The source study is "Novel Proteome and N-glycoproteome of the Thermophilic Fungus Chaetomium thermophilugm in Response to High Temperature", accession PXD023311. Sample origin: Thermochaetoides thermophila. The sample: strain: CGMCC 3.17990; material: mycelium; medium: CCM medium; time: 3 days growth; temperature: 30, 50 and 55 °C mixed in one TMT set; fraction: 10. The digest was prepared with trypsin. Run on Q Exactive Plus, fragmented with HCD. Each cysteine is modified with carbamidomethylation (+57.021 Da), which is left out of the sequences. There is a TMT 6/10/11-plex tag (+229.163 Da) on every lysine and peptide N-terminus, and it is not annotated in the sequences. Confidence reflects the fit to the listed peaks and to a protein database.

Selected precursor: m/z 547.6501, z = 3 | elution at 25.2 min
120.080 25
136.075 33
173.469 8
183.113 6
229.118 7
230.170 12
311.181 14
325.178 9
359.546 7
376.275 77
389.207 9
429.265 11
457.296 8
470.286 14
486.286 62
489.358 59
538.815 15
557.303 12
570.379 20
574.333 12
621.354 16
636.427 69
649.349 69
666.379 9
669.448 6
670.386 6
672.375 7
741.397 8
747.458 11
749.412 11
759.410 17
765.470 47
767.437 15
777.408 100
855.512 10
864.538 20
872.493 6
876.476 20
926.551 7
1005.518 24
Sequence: AQGYQVEFLK, probability 0.99
Modified residues: only the fixed ones
Formula: C71[13C]8H123N15[15N]2O20
Calculated mass: 1639.9339 Da
Intensity explained: 75%
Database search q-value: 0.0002
Protein's organism: Chaetomium thermophilum
Annotation: {"Imm-F": 120.080, "Imm-Y": 136.075, "internal VE": 229.118, "tag ion": 230.170, "y1": 376.275, "b2": 429.265, "b3": 486.286, "y2": 489.358, "a4": 621.354, "y3": 636.427, "b4": 649.349, "y4-H2O": 747.458, "a5": 749.412, "y4": 765.470, "b5": 777.408, "y5": 864.538, "b6": 876.476, "b7": 1005.518}